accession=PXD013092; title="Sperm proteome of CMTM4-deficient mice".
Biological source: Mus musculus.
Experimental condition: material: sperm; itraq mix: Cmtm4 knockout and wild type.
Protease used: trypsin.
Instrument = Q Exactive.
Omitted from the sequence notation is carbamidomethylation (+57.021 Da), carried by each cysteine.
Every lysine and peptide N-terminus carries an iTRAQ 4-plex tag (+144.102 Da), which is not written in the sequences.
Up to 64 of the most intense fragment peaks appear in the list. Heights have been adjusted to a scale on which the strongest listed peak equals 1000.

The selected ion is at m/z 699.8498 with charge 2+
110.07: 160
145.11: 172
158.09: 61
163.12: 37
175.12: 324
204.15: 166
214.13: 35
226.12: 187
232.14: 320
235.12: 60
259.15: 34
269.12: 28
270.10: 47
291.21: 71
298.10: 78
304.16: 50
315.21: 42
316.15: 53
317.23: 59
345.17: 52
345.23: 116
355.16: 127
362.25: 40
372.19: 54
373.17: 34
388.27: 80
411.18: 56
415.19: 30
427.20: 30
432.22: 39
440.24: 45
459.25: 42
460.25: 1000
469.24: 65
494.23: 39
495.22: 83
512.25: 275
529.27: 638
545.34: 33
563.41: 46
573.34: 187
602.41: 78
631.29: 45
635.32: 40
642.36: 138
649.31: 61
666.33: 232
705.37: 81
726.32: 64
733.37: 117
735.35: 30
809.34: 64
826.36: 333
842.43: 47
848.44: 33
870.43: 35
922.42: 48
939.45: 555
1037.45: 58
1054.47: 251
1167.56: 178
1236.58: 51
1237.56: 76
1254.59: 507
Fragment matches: 175.12 y1 +R; 304.16 y2 +E; 432.22 y3 +Q; 529.27 y4 +P; 666.33 y5 +H; 826.36 y6 +C; 939.45 y7 +I; 1054.47 y8 +D; 1167.56 y9 +L; 232.14 b1 +S; 345.23 b2 +L; 460.25 b3 +D; 573.34 b4 +I; 733.37 b5 +C; 870.43 b6 +H; 158.09 y1-NH3; 415.19 y3-NH3; 512.25 y4-NH3; 649.31 y5-NH3; 809.34 y6-NH3; 922.42 y7-NH3; 1037.45 y8-NH3; 204.15 a1; 317.23 a2; 545.34 a4; 705.37 a5; 842.43 a6; 226.12 PQ internal; 235.12 HP internal; 270.10 CH-CO internal; 298.10 CH internal; 355.16 PQE internal; 411.18 ICH internal; 110.07 imm H; 145.11 intact tag
Call: SLDICHPQER
Assignment confidence: 99%
Lower-ranked matches: none
Modified residues: only the fixed ones | Calculated mass: 1397.6843 Da | Error: +0.5 ppm | Share of listed intensity explained: 76% | Observed mass: 1397.685 Da | Residues the ladder does not order: none